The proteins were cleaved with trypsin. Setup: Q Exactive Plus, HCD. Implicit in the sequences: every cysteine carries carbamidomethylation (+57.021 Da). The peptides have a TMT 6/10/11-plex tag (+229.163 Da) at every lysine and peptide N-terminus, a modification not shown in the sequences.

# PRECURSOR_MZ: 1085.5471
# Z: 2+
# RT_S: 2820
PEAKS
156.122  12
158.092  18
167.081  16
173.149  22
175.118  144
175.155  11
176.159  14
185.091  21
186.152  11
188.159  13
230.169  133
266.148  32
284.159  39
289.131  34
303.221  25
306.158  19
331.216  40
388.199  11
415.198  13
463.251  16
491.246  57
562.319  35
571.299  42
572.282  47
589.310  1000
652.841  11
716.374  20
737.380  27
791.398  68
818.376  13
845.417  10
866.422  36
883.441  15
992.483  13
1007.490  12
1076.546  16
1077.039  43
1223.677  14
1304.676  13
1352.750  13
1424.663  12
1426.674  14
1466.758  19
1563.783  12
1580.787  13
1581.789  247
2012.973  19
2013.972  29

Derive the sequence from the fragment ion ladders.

Precursor m/z = 1085.5471, charge = 2+, neutral mass = 2169.080 Da.

y ions, from the C-terminus, starting at water plus a proton (19.018):
y1 175.118: +156.100 = R
y2 306.158: +131.040 = M
y ion 589.310: +283.152 = a gap (could be P + W, in either order)
y ion 818.376: +229.066 = a gap (could be D + N, in either order)
y ion 1304.676: +486.300 = a gap (could be E + K(+229.16), in either order)
y ion 1580.787: +276.111 = a gap (could be E + F, in either order)
Delta (MH+ - last y): 589.30 = an open gap

We read the b series from the N-terminus, starting from a proton (1.007):
b1 331.216: +330.209 = T with the terminal +229.16
b2 491.246: +160.030 = C(+57.02)
b4 737.380: +246.134 = a gap (could be F + V, in either order)
b5 866.422: +129.042 = E
b6 1223.677: +357.255 = K(+229.16)
b8 1466.758: +243.081 = a gap (could be D + Q, or E + N, or G + W, in either order)
b9 1581.789: +115.031 = D

Joining the ladders at b 491.246 and y 1580.787: 99.06 = V
Joining the ladders at b 737.380 and y 1580.787: 147.07 = F
Joining the ladders at b 1223.677 and y 818.376: 129.04 = E
Joining the ladders at b 1466.758 and y 818.376: 114.04 = N

That gives TCVFEKEND(283.152 Da)MR; these steps do not settle the rest.

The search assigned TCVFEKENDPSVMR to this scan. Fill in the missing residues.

PSV weighs 283.153, for the gap of 283.152.
The whole peptide comes to 2169.096 Da, against 2169.080 measured.

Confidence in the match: confident
Fragment assignments: y1-NH3 158.092, internal PS-H2O 167.081, y1 175.118, internal PS 185.091, intact tag 230.169, internal PSV-H2O 266.148, internal PSV 284.159, y2-NH3 289.131, a1 303.221, y2 306.158, b1 331.216, y3-NH3 388.199, internal PSVM 415.198, a2 463.251, b2 491.246, a3 562.319, y5-H2O 571.299, y5-NH3 572.282, y5 589.310, y9++ 652.841, internal KEND 716.374, b4 737.380, b9++ 791.398, y7 818.376, b5 866.422, b11++ 883.441, precursor-H2O++ 1076.546, precursor-NH3++ 1077.039, b6 1223.677, y9 1304.676, b8 1466.758, b9-H2O 1563.783, y11 1580.787, b9 1581.789